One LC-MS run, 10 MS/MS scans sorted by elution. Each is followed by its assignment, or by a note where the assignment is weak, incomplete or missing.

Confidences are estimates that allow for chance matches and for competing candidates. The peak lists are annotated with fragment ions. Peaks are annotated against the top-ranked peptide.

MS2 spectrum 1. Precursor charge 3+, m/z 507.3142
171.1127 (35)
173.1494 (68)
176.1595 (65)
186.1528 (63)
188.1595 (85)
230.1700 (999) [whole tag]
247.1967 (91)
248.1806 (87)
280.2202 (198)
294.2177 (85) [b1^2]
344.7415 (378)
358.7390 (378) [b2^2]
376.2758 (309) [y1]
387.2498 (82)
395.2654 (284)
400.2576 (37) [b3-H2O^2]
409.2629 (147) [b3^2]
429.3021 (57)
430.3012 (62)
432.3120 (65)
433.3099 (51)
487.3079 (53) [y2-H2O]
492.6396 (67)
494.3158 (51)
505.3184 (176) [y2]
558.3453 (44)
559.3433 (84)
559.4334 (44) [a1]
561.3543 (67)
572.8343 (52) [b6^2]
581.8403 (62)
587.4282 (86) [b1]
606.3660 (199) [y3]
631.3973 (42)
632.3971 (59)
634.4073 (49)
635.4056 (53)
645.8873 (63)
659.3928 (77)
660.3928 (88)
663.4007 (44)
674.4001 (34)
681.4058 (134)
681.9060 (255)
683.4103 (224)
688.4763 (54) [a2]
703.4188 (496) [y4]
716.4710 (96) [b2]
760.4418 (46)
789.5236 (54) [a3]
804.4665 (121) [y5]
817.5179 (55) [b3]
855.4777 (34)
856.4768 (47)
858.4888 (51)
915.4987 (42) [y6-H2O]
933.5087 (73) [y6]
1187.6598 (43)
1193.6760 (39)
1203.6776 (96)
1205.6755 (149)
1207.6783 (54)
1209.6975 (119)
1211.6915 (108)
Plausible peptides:
- (tmt)-K(tmt)ETPTEK(tmt) (prob. 99%)
Modifications: a TMT 6/10/11-plex tag on the N-terminus, a TMT 6/10/11-plex tag on K1 and a TMT 6/10/11-plex tag on K7 | Elemental formula: C59[13C]12H121N12[15N]3O20 | Calculated mass: 1518.9226 Da | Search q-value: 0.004

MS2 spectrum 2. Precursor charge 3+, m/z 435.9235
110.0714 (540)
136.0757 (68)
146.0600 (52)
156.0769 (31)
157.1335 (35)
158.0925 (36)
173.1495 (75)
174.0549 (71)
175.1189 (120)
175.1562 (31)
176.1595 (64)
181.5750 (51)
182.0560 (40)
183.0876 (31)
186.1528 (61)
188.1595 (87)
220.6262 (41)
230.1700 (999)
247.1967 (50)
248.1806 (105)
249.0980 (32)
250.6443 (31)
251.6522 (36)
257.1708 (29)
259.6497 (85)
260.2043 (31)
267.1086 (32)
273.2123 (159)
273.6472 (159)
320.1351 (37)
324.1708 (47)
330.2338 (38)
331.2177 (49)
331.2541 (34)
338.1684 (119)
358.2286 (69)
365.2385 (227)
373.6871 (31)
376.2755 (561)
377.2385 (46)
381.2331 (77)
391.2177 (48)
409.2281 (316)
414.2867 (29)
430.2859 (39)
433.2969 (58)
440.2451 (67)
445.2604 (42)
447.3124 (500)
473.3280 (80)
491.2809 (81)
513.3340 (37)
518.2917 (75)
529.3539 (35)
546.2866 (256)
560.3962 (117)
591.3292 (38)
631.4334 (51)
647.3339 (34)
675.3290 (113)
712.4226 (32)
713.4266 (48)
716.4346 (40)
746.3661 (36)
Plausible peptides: no peptide assigned

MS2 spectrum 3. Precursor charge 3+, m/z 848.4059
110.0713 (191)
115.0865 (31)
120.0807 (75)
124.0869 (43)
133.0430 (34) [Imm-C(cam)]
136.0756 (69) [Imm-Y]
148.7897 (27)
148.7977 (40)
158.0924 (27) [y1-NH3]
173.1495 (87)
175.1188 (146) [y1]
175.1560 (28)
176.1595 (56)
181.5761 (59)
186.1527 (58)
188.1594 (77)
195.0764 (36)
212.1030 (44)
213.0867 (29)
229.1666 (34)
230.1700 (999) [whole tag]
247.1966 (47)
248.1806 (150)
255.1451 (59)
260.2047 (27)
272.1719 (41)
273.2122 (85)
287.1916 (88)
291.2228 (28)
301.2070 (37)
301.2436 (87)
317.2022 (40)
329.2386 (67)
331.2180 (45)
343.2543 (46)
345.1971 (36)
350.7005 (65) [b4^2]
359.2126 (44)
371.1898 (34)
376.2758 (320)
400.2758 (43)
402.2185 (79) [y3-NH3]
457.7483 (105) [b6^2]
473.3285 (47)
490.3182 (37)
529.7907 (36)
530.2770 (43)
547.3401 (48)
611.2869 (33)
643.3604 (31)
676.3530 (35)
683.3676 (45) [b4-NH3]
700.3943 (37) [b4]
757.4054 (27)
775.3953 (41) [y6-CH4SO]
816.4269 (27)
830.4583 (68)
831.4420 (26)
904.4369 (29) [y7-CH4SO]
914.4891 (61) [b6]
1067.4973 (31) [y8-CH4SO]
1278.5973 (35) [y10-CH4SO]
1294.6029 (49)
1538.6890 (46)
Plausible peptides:
- (tmt)-RAQDVDATNPNYEIM(ox)C(cam)MIR picked at isotope +1 (prob. 50%)
- (tmt)-RAQDVDATNPNYEIMC(cam)M(ox)IR picked at isotope +1 (prob. 10%)

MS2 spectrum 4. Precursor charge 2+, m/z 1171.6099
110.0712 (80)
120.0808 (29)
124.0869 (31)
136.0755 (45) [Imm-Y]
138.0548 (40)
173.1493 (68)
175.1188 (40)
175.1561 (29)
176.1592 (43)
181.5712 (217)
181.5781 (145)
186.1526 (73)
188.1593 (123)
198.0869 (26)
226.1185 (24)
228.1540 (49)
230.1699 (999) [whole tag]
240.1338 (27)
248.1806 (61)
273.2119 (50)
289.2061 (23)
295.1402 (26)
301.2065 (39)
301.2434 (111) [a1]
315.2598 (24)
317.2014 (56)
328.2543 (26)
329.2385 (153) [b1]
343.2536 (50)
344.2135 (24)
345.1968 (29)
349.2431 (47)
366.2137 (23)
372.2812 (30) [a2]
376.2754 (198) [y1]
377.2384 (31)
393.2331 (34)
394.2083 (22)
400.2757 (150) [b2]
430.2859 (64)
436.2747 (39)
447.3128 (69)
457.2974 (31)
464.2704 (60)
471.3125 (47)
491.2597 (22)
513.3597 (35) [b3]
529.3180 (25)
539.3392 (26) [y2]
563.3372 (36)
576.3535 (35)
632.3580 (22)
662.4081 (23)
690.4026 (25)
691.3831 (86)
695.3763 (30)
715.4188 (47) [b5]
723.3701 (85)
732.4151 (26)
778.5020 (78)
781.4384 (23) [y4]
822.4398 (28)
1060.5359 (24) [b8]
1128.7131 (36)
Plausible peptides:
- (tmt)-VAISDTEDC(cam)VQLNQYK(tmt) picked at isotope +1 (prob. 99%)
Modifications: a TMT 6/10/11-plex tag on the N-terminus, carbamidomethylation on C9 and a TMT 6/10/11-plex tag on K16 | Elemental formula: C95[13C]8H167N23[15N]2O34S | Calculated mass: 2340.2037 Da | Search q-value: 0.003

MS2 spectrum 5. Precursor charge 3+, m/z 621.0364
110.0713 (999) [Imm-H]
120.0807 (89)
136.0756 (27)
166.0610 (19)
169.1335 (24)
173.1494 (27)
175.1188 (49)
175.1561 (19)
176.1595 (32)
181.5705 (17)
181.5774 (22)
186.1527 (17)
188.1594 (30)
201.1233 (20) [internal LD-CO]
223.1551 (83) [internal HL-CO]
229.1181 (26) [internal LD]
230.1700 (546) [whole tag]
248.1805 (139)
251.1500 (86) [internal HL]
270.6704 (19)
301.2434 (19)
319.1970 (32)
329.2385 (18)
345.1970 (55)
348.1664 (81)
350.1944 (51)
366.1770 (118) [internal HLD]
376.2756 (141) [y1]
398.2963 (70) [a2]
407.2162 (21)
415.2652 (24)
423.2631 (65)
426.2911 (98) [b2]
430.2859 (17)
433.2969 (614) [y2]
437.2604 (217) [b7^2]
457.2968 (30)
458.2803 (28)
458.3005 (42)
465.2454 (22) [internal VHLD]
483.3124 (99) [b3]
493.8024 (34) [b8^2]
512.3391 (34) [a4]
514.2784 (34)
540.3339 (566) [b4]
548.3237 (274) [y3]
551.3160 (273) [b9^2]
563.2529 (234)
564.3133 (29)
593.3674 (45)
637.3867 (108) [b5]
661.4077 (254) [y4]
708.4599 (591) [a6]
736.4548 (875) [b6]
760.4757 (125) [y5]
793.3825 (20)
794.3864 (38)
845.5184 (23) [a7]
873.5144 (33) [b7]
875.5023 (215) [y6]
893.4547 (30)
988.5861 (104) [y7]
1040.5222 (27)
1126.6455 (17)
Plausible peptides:
- (tmt)-PVGGPVHLDVLDGK(tmt) (prob. 99%)
Modifications: a TMT 6/10/11-plex tag on the N-terminus and a TMT 6/10/11-plex tag on K14 | Elemental formula: C79[13C]8H143N19[15N]2O23 | Calculated mass: 1860.0875 Da | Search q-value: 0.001

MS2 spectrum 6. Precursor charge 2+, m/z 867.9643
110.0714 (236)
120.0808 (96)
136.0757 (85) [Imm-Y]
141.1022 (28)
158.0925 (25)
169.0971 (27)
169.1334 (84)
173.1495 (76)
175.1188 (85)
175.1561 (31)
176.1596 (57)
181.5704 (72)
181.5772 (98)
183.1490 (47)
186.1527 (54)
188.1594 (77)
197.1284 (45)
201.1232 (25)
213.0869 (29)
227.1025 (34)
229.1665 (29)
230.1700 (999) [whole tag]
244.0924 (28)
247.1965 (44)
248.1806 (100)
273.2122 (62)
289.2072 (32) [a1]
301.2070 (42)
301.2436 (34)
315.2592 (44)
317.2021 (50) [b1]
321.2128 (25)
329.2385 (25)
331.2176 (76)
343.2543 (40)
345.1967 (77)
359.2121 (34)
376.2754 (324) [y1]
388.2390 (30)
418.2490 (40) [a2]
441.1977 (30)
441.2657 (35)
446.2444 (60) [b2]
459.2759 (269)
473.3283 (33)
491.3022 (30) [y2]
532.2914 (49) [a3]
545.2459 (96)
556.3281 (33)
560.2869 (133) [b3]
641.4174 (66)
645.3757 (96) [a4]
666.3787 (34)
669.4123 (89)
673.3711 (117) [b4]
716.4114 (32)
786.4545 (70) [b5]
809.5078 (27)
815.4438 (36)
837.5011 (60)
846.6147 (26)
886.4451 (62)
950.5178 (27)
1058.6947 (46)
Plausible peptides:
- (tmt)-SENLIYMYDK(tmt) picked at isotope +1 (prob. 99%)
Modifications: a TMT 6/10/11-plex tag on the N-terminus and a TMT 6/10/11-plex tag on K10 | Elemental formula: C73[13C]8H126N14[15N]2O23S | Calculated mass: 1732.9112 Da | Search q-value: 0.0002

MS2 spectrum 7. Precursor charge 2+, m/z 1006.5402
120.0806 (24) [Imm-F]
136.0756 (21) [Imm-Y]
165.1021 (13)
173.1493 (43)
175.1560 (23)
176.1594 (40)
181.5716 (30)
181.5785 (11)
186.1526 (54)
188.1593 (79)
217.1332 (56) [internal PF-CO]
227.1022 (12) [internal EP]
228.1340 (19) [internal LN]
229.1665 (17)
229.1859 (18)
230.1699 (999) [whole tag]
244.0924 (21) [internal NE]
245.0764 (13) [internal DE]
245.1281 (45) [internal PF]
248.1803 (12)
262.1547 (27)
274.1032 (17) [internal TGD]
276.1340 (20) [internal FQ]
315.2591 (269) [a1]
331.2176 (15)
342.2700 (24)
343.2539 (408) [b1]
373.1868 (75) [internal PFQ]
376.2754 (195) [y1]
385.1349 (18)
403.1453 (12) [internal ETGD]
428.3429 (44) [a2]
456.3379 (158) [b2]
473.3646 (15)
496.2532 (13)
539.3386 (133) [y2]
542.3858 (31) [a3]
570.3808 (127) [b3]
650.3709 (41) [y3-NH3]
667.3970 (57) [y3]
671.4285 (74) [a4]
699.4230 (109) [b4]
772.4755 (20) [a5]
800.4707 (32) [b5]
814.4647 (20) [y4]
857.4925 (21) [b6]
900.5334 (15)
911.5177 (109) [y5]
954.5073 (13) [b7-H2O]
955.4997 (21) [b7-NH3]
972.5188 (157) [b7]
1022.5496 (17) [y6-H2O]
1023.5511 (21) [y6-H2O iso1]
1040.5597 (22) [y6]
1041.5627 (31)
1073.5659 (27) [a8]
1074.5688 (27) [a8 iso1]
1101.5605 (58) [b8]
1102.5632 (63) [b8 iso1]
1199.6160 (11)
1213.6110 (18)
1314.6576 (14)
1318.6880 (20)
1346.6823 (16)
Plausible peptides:
- (tmt)-LLNETGDEPFQYK(tmt) (prob. 99%)
Modifications: a TMT 6/10/11-plex tag on the N-terminus and a TMT 6/10/11-plex tag on K13 | Elemental formula: C86[13C]8H144N18[15N]2O28 | Calculated mass: 2011.0668 Da | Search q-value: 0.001 | Peptide ends: one end was not made by the enzyme

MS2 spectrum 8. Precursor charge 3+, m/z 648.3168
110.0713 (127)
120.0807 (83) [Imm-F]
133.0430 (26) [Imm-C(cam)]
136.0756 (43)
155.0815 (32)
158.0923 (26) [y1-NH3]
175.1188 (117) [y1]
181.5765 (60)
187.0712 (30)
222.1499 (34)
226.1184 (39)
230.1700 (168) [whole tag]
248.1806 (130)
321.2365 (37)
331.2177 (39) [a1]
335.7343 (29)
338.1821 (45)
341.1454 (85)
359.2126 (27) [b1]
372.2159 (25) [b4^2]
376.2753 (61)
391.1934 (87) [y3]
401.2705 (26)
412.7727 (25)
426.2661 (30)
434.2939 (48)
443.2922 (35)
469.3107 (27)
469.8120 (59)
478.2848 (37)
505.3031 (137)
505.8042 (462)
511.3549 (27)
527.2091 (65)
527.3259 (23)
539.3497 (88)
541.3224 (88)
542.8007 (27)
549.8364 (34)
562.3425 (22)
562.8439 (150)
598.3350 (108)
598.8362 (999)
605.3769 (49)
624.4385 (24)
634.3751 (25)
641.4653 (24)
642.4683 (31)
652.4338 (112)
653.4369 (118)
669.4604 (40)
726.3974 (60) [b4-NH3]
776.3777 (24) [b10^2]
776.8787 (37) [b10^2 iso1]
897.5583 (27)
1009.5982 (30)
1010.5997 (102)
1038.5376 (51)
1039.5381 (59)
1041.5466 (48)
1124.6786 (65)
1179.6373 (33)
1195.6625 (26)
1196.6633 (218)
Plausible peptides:
- (tmt)-ELRDLC(cam)C(cam)FLDSER picked at isotope +1 (prob. 45%)

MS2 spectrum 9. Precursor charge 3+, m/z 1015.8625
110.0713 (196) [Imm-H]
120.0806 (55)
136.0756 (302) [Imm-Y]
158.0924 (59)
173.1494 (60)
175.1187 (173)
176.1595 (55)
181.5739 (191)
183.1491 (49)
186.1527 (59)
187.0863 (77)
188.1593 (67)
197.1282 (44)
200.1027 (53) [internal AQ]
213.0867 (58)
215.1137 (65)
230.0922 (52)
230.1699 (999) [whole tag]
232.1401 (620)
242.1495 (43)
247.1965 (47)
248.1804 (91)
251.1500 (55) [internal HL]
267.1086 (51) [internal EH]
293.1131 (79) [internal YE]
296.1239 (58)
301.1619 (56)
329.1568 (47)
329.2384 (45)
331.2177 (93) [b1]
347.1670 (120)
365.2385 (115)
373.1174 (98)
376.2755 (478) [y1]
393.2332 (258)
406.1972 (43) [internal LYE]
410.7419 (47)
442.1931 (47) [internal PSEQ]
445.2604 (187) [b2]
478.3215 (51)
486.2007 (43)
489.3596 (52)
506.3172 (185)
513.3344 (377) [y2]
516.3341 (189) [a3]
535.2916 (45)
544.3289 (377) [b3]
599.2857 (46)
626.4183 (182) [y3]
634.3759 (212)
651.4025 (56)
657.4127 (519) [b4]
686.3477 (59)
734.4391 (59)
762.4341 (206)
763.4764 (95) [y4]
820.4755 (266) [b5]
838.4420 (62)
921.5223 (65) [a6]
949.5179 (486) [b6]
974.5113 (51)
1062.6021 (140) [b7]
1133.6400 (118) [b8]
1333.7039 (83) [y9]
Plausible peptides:
- (tmt)-TNVLYELAQYASEPSEQEHLHK(tmt) picked at isotope +1 (prob. 99%)
Modifications: a TMT 6/10/11-plex tag on the N-terminus and a TMT 6/10/11-plex tag on K22 | Elemental formula: C130[13C]8H212N32[15N]2O43 | Calculated mass: 3043.5657 Da | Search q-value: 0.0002

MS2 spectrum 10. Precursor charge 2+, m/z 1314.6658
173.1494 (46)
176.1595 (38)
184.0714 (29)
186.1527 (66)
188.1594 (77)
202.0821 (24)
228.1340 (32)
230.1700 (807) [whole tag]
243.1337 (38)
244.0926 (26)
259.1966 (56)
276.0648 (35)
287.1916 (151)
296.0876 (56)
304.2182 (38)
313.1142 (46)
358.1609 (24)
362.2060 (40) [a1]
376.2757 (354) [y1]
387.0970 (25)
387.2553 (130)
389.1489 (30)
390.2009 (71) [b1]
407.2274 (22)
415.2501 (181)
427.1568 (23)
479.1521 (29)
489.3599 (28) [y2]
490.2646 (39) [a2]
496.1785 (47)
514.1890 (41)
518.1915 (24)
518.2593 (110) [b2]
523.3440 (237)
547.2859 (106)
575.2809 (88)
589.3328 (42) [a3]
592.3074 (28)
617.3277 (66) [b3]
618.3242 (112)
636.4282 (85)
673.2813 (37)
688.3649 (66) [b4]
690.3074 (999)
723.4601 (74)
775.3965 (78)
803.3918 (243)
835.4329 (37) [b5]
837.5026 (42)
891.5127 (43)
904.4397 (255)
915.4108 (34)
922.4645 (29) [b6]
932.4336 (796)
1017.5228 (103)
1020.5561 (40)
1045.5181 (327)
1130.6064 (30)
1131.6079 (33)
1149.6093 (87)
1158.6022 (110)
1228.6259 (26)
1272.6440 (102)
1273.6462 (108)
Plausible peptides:
- (tmt)-C(cam)QVAFSYLPQN(deam)DDELELK(tmt) (prob. 40%)
- (tmt)-C(cam)QVAFSYLPQ(deam)NDDELELK(tmt) (prob. 20%)

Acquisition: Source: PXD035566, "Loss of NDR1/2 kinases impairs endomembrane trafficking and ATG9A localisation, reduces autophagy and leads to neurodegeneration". The sample derives from Mus musculus. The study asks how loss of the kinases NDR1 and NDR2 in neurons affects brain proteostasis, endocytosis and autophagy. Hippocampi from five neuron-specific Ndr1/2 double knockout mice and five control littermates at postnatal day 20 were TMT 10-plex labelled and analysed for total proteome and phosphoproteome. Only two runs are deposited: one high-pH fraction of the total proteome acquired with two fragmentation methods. Hippocampus lysis, trypsin digestion, TMT 10-plex labelling, pooling, C18 cleanup, sequential TiO2/Fe-NTA phosphoenrichment (flow-through for total proteome), high-pH reversed-phase fractionation; DDA on Orbitrap Eclipse with HCD MS2 or SPS MS3. Sample conditions: strain: C57BL/6J background; material: hippocampus; time: postnatal day 20; extract: total proteome (phospho-enrichment flow-through), high-pH reversed-phase fraction; tmt mix: 5 control and 5 Ndr1/2 double knockout hippocampi; fraction: high-pH fraction 4. The peptides result from digestion with trypsin. Mass spectrometer Orbitrap Eclipse, fragmentation HCD.